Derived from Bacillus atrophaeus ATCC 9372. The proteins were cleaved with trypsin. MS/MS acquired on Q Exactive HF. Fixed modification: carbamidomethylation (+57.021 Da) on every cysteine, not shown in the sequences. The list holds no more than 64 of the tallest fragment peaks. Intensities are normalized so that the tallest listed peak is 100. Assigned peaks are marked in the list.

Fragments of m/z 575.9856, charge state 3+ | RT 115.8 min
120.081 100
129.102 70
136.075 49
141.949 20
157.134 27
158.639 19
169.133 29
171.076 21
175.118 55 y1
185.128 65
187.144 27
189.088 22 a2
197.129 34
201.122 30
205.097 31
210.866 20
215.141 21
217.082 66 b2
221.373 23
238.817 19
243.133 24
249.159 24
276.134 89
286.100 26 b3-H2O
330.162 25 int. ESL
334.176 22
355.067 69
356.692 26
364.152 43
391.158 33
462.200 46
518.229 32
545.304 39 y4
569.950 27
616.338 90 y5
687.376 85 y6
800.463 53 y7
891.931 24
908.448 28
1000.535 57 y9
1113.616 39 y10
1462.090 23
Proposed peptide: SESLPVLAELAAQEIR (high, 99%)
Calculated mass: 1724.9309 Da | Precursor mass error: +2.4 ppm | Bonds covered: 8 of 15 | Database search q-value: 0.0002 | Precursor neutral mass: 1724.935 Da